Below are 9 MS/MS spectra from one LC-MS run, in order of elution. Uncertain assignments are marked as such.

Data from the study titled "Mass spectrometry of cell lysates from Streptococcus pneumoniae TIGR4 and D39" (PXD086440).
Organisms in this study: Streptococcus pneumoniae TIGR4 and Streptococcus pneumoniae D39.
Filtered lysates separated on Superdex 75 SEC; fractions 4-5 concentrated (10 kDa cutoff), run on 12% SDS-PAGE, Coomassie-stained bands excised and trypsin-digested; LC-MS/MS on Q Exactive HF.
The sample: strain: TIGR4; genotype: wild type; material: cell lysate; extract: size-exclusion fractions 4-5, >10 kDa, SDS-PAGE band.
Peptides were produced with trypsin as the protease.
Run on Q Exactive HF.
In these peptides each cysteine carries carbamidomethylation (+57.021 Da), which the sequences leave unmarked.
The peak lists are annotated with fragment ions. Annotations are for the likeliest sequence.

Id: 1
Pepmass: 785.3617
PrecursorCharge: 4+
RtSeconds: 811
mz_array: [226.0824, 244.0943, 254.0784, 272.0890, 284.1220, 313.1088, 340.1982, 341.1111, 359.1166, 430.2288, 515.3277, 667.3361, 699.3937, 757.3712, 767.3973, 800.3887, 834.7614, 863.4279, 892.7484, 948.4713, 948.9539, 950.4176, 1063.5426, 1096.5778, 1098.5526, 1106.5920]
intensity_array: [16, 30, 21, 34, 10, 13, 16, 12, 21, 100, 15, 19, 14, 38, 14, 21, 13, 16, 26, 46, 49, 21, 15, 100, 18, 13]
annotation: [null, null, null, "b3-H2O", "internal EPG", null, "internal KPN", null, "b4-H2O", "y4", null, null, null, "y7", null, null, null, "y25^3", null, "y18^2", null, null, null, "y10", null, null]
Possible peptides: {"DSSSSSSSDSSTKPEASDTAKPNKPTEPGEK": 0.60}

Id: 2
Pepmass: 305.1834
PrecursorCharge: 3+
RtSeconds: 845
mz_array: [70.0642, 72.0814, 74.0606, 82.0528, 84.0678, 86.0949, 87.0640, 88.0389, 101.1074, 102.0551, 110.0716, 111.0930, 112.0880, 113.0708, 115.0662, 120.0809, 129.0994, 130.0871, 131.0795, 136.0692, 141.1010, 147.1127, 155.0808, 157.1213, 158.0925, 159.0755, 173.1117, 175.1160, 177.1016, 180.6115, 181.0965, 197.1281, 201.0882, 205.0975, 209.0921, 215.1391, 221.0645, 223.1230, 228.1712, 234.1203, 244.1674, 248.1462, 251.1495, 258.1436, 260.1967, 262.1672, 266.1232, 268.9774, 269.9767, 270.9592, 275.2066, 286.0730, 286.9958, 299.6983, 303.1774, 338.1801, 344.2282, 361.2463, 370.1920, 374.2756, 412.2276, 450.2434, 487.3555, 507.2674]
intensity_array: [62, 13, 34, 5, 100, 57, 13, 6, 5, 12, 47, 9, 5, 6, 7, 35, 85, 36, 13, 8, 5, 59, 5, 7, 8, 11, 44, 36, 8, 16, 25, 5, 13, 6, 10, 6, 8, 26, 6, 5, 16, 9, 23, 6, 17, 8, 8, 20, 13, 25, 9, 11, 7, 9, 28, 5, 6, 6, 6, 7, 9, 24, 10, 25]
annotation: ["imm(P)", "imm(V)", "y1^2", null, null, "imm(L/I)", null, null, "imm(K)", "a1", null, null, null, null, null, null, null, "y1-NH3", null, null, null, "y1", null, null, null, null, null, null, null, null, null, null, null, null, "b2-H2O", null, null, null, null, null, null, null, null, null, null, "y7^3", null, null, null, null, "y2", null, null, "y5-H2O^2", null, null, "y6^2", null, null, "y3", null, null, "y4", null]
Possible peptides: {"EPAEIVKK": 0.95}
Calculated mass: 912.5280 Da
Cleavages seen: 6 of 7
Source protein: Translation initiation factor IF-2 (infB, Q04LW0)
Location: 367-374

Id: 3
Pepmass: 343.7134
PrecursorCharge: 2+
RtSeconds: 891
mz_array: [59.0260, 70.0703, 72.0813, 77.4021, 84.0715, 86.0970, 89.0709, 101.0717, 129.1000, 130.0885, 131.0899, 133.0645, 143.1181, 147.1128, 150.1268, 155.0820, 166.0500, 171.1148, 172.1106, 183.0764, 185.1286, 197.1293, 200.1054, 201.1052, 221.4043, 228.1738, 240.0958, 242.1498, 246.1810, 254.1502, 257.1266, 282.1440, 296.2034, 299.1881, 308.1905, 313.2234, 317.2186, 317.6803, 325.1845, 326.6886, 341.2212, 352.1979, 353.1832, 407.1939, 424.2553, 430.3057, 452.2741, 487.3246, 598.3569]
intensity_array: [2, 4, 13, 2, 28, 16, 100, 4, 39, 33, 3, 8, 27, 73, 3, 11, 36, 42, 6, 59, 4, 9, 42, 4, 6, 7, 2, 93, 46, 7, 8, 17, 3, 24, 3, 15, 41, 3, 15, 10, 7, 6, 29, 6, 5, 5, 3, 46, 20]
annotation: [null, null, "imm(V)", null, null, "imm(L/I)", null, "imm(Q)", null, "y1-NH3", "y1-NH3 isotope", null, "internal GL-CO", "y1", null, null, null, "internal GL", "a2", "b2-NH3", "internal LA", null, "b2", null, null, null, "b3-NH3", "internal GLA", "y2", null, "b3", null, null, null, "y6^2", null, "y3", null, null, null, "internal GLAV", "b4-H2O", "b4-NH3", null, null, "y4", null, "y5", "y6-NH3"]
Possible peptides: {"AQGLAVK": 0.99}
Calculated mass: 685.4123 Da
Cleavages seen: 6 of 6
Source protein: Chaperone protein DnaK (dnaK, Q04LY0)
Location: 565-571

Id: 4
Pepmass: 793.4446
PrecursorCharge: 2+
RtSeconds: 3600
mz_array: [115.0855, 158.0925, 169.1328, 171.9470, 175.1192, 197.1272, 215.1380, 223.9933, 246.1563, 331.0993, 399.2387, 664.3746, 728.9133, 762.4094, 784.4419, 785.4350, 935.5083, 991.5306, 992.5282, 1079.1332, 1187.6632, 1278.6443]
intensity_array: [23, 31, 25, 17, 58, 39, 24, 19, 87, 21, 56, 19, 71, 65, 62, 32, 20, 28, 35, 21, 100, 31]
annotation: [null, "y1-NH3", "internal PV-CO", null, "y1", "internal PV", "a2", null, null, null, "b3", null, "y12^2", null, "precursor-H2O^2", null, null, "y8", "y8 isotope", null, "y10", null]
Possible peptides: {"ELRPVVQLGQQYR": 0.90}
Calculated mass: 1584.8736 Da
Cleavages seen: 4 of 12
Source protein: Alpha-galactosidase (aga, A0A0H2ZLX3)
Location: 620-632

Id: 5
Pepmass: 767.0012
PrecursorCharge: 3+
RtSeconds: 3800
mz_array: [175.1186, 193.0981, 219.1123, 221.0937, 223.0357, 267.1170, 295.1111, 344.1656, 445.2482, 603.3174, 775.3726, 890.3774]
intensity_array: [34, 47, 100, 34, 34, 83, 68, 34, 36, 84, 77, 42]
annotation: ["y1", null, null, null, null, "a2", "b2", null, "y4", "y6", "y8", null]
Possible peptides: {"YMLVDGHGNFGSMDGDSAAAQR": 0.60}

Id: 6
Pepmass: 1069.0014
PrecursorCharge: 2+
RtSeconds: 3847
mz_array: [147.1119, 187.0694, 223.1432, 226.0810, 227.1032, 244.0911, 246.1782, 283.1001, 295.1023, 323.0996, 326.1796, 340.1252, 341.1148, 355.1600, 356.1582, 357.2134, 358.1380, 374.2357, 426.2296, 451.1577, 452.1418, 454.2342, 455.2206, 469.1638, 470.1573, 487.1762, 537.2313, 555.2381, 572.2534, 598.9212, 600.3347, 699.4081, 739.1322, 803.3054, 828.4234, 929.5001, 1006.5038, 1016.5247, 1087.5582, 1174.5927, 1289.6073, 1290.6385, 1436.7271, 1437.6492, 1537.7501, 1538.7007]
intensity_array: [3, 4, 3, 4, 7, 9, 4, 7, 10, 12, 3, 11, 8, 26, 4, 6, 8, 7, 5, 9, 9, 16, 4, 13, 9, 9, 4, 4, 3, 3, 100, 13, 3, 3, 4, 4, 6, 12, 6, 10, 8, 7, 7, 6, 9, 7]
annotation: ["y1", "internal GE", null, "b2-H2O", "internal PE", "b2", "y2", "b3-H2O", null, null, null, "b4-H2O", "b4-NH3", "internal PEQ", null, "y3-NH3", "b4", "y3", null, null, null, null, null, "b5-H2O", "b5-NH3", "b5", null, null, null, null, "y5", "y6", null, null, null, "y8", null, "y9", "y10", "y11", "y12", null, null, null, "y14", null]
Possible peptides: {"ENGGEITFDSASTEVPEQVK": 0.99}
Calculated mass: 2135.9859 Da
Cleavages seen: 14 of 19
Source protein: Foldase protein PrsA (prsA, Q04KU8)
Location: 188-207

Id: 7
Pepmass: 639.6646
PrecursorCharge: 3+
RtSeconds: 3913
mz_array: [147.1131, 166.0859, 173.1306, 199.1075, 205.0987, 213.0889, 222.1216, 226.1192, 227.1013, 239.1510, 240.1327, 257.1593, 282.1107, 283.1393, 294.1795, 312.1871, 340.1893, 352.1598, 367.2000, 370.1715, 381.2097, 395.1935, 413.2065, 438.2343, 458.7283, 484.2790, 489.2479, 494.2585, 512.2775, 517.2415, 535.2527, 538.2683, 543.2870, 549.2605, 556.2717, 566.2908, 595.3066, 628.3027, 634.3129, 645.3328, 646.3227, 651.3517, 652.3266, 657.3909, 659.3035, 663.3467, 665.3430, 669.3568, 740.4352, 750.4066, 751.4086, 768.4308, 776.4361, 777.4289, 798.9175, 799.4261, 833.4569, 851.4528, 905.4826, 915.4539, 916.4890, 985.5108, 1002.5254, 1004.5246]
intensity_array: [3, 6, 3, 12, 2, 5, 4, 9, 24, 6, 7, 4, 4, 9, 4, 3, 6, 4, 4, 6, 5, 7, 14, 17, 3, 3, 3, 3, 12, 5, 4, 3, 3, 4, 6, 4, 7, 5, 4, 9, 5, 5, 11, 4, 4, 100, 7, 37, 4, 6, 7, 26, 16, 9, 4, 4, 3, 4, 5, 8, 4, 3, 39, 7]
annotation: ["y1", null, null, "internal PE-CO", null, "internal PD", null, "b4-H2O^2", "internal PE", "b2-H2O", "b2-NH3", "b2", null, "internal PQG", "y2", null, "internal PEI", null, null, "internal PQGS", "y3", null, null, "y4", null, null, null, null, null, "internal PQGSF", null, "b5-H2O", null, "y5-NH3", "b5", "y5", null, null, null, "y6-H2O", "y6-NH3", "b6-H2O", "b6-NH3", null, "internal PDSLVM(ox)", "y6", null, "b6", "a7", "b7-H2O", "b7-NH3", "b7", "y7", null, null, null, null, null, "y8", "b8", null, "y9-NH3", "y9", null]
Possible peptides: {"KQPDSLVM(ox)PEIPQGSFK": 0.99}
Calculated mass: 1915.9713 Da
Cleavages seen: 13 of 16
Source protein: Capsular polysaccharide biosynthesis protein Cps4K (cps4K, A0A0H2UNG2)
Location: 247-263

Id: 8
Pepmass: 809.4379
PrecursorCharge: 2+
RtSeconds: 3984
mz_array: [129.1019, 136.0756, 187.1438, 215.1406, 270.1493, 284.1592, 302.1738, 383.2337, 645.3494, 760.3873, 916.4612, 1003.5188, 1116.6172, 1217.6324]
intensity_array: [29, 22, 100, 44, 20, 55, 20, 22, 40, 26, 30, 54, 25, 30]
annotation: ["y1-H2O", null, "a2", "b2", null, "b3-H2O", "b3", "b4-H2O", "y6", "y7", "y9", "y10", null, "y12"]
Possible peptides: {"TISVTLSGVDGAEQIK": 0.90}
Calculated mass: 1616.8621 Da
Cleavages seen: 7 of 15
Source protein: Phosphoglucomutase (pgm, A0A0H2ZN08)
Location: 458-473

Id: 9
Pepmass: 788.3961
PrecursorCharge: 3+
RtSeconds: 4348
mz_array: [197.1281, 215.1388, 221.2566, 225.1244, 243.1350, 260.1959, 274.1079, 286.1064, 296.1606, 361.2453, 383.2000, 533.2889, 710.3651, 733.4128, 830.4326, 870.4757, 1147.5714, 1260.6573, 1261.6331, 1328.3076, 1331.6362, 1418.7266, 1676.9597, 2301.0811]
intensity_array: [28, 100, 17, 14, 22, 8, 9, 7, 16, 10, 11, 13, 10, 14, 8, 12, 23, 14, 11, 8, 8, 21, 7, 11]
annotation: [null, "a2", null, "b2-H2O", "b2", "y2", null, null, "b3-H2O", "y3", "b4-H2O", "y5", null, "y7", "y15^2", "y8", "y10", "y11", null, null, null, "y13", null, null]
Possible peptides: {"EIASSTDLQSALYNHSIGDTIK": 0.90}
Calculated mass: 2362.1652 Da
Cleavages seen: 10 of 21
Source protein: Serine protease (SPD_2068, A0A0H2ZQD7)
Location: 347-368